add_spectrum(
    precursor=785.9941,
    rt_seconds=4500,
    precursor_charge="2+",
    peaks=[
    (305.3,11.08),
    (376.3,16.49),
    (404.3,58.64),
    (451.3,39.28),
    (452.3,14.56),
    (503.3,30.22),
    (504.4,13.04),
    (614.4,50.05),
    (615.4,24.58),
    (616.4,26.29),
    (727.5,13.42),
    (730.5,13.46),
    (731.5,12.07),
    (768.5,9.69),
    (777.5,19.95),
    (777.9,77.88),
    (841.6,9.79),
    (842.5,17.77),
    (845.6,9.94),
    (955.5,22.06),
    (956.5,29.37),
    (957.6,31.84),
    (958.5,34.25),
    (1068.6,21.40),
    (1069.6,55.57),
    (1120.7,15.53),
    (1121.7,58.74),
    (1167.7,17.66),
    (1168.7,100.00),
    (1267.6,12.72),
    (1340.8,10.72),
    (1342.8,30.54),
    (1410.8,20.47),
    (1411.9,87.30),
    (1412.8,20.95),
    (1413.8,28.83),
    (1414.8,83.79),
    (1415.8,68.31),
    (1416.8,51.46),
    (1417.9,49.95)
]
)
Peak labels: {"y1 +K[TMTpro]": 451.3, "y2 +Y": 614.4, "y3 +L": 727.5, "y4 +N": 841.6, "y5 +N": 955.5, "y6 +L": 1068.6, "y7 +V": 1167.7, "b1 +[TMTpro]-V": 404.3, "b2 +V": 503.3, "b3 +L": 616.4, "b4 +N": 730.5, "b6 +NL": 957.6, "b7 +Y": 1120.7, "a1": 376.3, "p-NH3^2": 777.9, "y1 M+1": 452.3, "b2 M+1": 504.4, "y2 M+1": 615.4}
Best match: [TMTpro]-VVLNNLYK[TMTpro]
Chance of being right: 99%
Also possible: none
PTMs: a TMTpro tag on the N-terminus and a TMTpro tag on K8 | Formula: C61[13C]14H125N13[15N]4O18 | Calculated monoisotopic mass: 1569.9740 Da | Backbone bonds with an ion: 7 of 7 | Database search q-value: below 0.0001 | Protein's organism: Streptomyces formicae | Stretches of unproven order: none

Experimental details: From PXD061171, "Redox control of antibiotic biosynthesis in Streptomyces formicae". Species of origin: Streptomyces formicae. Protease used: trypsin. These are CID spectra acquired on Orbitrap Eclipse. Low-resolution MS/MS; allow 0.5 m/z on fragment masses.